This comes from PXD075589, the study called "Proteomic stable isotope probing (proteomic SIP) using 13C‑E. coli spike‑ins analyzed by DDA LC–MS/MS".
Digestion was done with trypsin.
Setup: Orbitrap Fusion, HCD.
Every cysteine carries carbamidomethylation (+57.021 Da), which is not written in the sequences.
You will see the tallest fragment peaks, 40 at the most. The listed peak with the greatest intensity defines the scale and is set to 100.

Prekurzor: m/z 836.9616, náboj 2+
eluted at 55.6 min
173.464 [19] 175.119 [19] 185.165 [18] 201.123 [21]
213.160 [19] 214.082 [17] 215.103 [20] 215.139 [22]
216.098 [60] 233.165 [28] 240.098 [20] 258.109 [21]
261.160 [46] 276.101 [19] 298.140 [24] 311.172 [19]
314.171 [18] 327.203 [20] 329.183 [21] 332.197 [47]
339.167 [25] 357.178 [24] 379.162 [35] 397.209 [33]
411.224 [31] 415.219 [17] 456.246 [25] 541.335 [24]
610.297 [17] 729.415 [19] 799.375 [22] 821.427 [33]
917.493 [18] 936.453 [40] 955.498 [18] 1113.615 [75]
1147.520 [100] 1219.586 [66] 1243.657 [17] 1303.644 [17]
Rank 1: IFAVEPVTSPVLSEGK
Estimated confidence: 0.90
Modifications: none | Chemical formula: C77H125N17O24 | Calculated monoisotopic mass: 1671.9083 Da | Precursor mass error: +0.2 ppm | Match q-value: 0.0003 | Neutral mass: 1671.909 Da
Peak identities: 233.165 -> a2; 261.160 -> b2; 332.197 -> b3; 397.209 -> internal AVEP; 729.415 -> y7; 917.493 -> y9; 1113.615 -> y11